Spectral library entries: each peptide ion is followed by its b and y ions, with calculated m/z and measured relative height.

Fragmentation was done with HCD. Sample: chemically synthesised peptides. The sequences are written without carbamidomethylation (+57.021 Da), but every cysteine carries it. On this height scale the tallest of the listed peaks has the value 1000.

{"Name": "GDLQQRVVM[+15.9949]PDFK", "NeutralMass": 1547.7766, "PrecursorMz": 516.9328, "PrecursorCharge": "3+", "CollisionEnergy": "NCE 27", "mass_to_charge": [147.113,173.056,253.634,286.140,294.181,327.152,349.683,399.217,409.208,414.198,448.751,504.271,506.261,522.269,568.300,628.309,632.329,653.296,688.871,698.358,701.843,746.385,752.365,797.426,851.433,896.495,1043.530], "RelativeIntensity": [61,148,25,111,485,15,59,45,17,30,26,213,300,27,912,4,1000,172,518,50,4,14,103,41,29,20,14], "label": ["y1","b2","y4++","b3","y2","y5++","b6++","b7++","y3","b4","b8++","y8++","y4","b9++","y9++","b11++","y10++","y5","y11++","b6","b12++","y12++","y6","b7","y7","b8","b9"]}

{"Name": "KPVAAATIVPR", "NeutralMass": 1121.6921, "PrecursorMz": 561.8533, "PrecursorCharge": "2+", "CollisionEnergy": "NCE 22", "mass_to_charge": [175.119,226.155,272.172,325.223,371.240,396.261,449.279,467.298,484.324,497.806,538.335,585.372,639.382,656.409,727.446,752.466,798.483,851.535,897.552,994.604], "RelativeIntensity": [29,218,111,164,71,130,12,116,49,1000,86,165,24,195,204,28,288,56,234,322], "label": ["y1","b2","y2","b3","y3","b4","y9++","b5","y4","y10++","b6","y5","b7","y6","y7","b8","y8","b9","y9","y10"]}

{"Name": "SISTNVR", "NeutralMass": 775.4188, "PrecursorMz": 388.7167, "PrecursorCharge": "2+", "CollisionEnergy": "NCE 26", "mass_to_charge": [175.119,201.123,274.187,288.659,388.230,389.203,489.278,576.310], "RelativeIntensity": [56,108,11,3,64,21,70,1000], "label": ["y1","b2","y2","y5++","y3","b4","y4","y5"]}

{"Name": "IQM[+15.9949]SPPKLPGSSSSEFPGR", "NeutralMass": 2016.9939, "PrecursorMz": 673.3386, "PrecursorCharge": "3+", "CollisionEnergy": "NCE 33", "mass_to_charge": [165.100,175.119,232.140,238.634,242.150,329.193,389.185,390.188,399.713,476.262,554.257,573.270,605.304,610.799,674.846,692.336,723.373,771.899,779.368,798.418,815.415,866.400,888.933,911.502,953.432,1010.454,1107.506,1220.591,1348.686,1445.738], "RelativeIntensity": [9,82,20,13,444,257,93,12,14,276,400,14,143,57,36,259,88,771,258,18,133,168,256,96,138,213,1000,132,21,73], "label": ["y3++","y1","y2","y4++","b2","y3","b3","y7++","b7++","y4","y11++","b5","y5","y12++","y13++","y6","y14++","y15++","y7","b7","y16++","y8","y17++","b8","y9","y10","y11","y12","y13","y14"]}

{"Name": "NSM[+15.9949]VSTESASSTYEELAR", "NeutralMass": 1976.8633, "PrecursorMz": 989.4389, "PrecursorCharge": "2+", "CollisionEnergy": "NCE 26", "mass_to_charge": [175.119,202.082,246.156,349.118,359.240,448.186,488.283,535.218,617.325,765.308,780.389,852.340,881.436,888.901,923.378,932.417,968.468,1010.410,1055.500,1126.537,1213.570,1342.612,1443.660,1530.692,1629.760], "RelativeIntensity": [84,45,85,677,106,351,123,110,112,48,118,24,137,47,38,19,272,44,632,411,814,481,457,1000,320], "label": ["y1","b2","y2","b3","y3","b4","y4","b5","y5","b7","y6","b8","y7","y16++","b9","y17++","y8","b10","y9","y10","y11","y12","y13","y14","y15"]}

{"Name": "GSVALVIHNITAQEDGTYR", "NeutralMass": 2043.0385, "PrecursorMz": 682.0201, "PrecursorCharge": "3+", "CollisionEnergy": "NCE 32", "mass_to_charge": [175.119,244.129,315.166,428.250,496.251,527.319,611.278,702.829,740.321,759.371,808.905,865.447,868.380,891.505,900.966,939.417,1004.589,1040.464,1153.548,1267.591,1404.650], "RelativeIntensity": [176,441,438,178,1000,132,737,436,790,135,181,219,786,259,441,785,170,829,309,521,200], "label": ["y1","b3","b4","b5","y4","b6","y5","y12++","y6","y13++","y14++","y15++","y7","b9","y16++","y8","b10","y9","y10","y11","y12"]}

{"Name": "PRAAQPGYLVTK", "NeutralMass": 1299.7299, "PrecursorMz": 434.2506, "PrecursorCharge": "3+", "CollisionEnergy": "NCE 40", "mass_to_charge": [147.113,198.621,248.160,254.161,262.651,311.177,325.198,339.688,347.229,389.229,396.235,460.313,524.294,524.295,623.376,678.368,680.398,777.451], "RelativeIntensity": [668,194,804,334,194,49,239,56,352,165,1000,194,688,688,64,94,194,139], "label": ["y1","b4++","y2","b2","b5++","b6++","b3","b7++","y3","y7++","b4","y4","b5","y10++","y5","b7","y6","y7"]}

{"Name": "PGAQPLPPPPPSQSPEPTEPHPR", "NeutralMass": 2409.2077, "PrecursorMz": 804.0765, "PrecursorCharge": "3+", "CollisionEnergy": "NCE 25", "mass_to_charge": [155.081,175.119,226.119,253.645,272.172,354.177,417.217,451.230,506.283,530.265,564.314,573.781,635.326,637.810,661.367,729.852,736.374,758.420,778.379,826.905,833.426,855.472,875.431,923.958,952.525,962.469,980.500,1029.026,1059.522,1136.610,1146.554,1264.668,1351.700,1361.644,1458.697,1555.750,1577.796], "RelativeIntensity": [69,35,80,36,142,599,354,75,228,537,884,251,28,49,253,33,48,146,246,377,491,173,269,1000,58,80,28,187,610,62,193,100,208,48,104,79,25], "label": ["b2","y1","b3","y4++","y2","b4","y7++","b5","y4","y9++","b6","y10++","y5","y11++","b7","y13++","y6","b8","y14++","y15++","y7","b9","y16++","y17++","b10","y8","y18++","y19++","y9","b12","y10","b13","b14","y12","y13","y14","b16"]}

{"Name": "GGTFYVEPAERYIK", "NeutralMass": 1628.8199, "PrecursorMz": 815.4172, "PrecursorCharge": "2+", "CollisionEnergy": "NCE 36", "mass_to_charge": [147.113,216.098,260.197,363.166,423.260,438.751,526.230,579.361,625.298,634.338,708.404,779.441,876.494,1005.536,1104.605,1207.574,1267.668,1370.638,1414.737,1483.722], "RelativeIntensity": [39,170,8,68,20,39,43,83,6,21,23,47,1000,422,405,7,234,5,19,5], "label": ["y1","b3","y2","b4","y3","y7++","b5","y4","b6","y10++","y5","y6","y7","y8","y9","b11","y10","b12","y11","b13"]}

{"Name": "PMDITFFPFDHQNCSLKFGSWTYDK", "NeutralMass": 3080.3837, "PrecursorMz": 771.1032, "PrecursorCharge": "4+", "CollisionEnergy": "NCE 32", "mass_to_charge": [147.113,229.101,262.140,344.127,425.203,457.212,526.251,558.259,624.290,705.328,712.330,744.006,799.362,856.384,935.931,1003.452,1066.978,1115.505,1131.547], "RelativeIntensity": [307,216,290,1000,239,110,211,91,75,75,102,76,45,261,63,208,43,120,85], "label": ["y1","b2","y2","b3","y3","b4","y4","b5","y15+++","b6","y5","y18+++","y6","y7","y15++","y8","y17++","y18++","y9"]}

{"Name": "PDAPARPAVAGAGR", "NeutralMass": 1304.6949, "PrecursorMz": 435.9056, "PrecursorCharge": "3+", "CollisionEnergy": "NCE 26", "mass_to_charge": [175.119,213.087,216.122,284.124,304.661,349.701,360.199,388.706,427.751,431.236,438.240,463.270,473.759,511.796,547.315,604.828,698.394], "RelativeIntensity": [41,308,12,157,21,14,45,16,16,76,35,56,14,869,911,1000,40], "label": ["y1","b2","y5++","b3","b6++","y8++","y4","b8++","y9++","y5","b9++","y10++","b10++","y11++","y12++","y13++","y8"]}